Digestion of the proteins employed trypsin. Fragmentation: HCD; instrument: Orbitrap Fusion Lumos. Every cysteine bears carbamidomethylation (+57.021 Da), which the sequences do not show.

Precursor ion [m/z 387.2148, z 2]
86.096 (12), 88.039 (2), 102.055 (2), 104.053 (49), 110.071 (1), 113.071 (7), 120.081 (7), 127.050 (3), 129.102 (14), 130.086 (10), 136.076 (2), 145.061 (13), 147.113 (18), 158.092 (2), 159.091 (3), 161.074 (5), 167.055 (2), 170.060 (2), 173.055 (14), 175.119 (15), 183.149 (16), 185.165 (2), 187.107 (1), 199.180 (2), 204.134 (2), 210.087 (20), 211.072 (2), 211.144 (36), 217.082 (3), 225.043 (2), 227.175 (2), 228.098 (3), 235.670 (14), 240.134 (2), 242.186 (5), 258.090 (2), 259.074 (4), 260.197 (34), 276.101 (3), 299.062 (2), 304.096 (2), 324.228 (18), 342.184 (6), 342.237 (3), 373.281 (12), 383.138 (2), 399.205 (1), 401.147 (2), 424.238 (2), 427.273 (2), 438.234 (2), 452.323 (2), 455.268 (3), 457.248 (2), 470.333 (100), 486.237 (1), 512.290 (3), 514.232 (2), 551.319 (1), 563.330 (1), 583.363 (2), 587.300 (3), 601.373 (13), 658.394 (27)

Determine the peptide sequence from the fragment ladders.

The uncharged mass of the precursor at m/z 387.2148 (2+) is 772.415 Da.

y ions read from the C-terminal end; the starting point is water plus a proton (19.018):
y1 147.113: +128.095 = K
y2 260.197: +113.084 = L/I
y3 373.281: +113.084 = L/I
y4 470.333: +97.052 = P
y5 601.373: +131.040 = M
y6 658.394: +57.021 = G
Beyond the last y ion, up to the whole peptide (MH+): 115.03 = possibly D

From the N-terminus, the b series, with one proton (1.007) as its origin:
b2 173.055: +172.048 = a gap, perhaps D + G
b3 304.096: +131.041 = M
b4 401.147: +97.051 = P
b5 514.232: +113.085 = L/I
Interval from the last b ion to the full peptide (MH+ less H2O): 241.18 = a gap, perhaps K + L/I

Reading, N- to C-terminus: {115.03}GMPLLK (unresolved stretches are given as masses). L is written for L/I.

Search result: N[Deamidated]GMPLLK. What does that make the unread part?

N[Deamidated] weighs 115.027, for the gap of 115.03.
Its calculated mass is 772.415 Da, and the precursor gives 772.415.

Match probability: 99%
Fragment matches: L/I immonium (86.096), a1 (88.039), M immonium (104.053), y1-H2O (129.102), y1-NH3 (130.086), a2 (145.061), y1 (147.113), b2 (173.055), internal PL-CO (183.149), internal LL-CO (199.180), internal PL (211.144), internal LL (227.175), y4++ (235.670), y2-H2O (242.186), y2 (260.197), a3 (276.101), b3 (304.096), internal PLL (324.228), internal MPL (342.184), y3 (373.281), b4-H2O (383.138), internal GMPL (399.205), b4 (401.147), y4-H2O (452.323), internal MPLL (455.268), y4 (470.333), a5 (486.237), b5 (514.232), y5 (601.373), y6 (658.394)